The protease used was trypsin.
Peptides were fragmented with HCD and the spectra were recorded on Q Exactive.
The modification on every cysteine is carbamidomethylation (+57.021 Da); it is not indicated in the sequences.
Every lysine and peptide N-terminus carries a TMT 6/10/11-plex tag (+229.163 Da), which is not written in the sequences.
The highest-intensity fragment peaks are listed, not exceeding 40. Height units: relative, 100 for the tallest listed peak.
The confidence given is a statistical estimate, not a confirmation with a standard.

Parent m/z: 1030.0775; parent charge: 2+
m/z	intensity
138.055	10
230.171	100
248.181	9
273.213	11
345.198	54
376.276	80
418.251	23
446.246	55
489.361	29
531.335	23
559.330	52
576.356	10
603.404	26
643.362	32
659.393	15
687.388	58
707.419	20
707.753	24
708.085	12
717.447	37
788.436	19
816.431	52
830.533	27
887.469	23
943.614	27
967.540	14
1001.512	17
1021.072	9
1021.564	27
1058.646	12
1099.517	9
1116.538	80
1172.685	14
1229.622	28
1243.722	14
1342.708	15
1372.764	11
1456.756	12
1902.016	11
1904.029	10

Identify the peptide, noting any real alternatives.
DTLQEANDILNNLK 99%

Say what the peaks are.
230.171 (cleaved tag) | 345.198 (b1) | 376.276 (y1) | 418.251 (a2) | 446.246 (b2) | 489.361 (y2) | 531.335 (a3) | 559.330 (b3) | 603.404 (y3) | 659.393 (a4) | 687.388 (b4) | 717.447 (y4) | 788.436 (a5) | 816.431 (b5) | 830.533 (y5) | 887.469 (b6) | 943.614 (y6) | 1001.512 (b7) | 1021.072 (parent-18^2) | 1021.564 (parent-17^2) | 1058.646 (y7) | 1099.517 (b8-17) | 1116.538 (b8) | 1172.685 (y8) | 1229.622 (b9) | 1243.722 (y9) | 1342.708 (b10) | 1372.764 (y10) | 1456.756 (b11)

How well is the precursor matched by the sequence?
The calculated value is m/z 1030.0754, and the resulting error is +2.0 ppm.